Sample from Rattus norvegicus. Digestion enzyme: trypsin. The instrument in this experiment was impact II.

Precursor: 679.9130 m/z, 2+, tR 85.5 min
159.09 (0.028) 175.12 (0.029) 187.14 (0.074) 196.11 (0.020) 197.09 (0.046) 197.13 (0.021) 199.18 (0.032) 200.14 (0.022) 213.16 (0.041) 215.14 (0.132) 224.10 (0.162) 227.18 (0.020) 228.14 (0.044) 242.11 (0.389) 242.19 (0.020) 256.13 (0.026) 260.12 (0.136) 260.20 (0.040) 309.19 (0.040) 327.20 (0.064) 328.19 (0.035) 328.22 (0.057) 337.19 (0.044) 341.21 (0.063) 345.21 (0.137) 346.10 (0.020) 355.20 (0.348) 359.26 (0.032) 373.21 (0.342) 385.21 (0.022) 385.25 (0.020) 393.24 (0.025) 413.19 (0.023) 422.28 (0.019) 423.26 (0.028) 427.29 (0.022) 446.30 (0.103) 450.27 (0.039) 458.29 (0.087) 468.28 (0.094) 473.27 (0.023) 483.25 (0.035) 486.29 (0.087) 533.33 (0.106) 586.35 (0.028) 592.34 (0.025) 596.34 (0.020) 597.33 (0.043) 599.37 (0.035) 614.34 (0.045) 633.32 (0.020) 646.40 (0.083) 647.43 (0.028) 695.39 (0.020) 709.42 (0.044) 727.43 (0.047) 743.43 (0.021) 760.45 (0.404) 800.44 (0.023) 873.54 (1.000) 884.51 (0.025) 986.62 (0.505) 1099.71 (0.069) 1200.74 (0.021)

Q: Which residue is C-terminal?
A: The residue is lysine (K).

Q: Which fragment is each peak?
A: y2 = 260.20 | y3 = 359.26 | y4 = 446.30 | y5 = 533.33 | y6 = 646.40 | y7 = 760.45 | y8 = 873.54 | y9 = 986.62 | y10 = 1099.71 | y11 = 1200.74 | b3 = 260.12 | b4 = 373.21 | b5 = 486.29 | b6 = 599.37 | y7-NH3 = 743.43 | b3-H2O = 242.11 | b4-H2O = 355.20 | b5-H2O = 468.28 | a4 = 345.21 | a5 = 458.29 | TL-CO internal = 187.14 | LI-CO internal = 199.18 | VL internal = 213.16 | TL internal = 215.14 | LI internal = 227.18 | TLI internal = 328.22

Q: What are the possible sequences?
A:
1. GTTLIINLSSVLK (99%)

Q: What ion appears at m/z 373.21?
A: m/z 373.21 corresponds to b4, i.e. the first 4 residues (GTTL), charge 1+.

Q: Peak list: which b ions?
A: b3, b4, b5 and b6.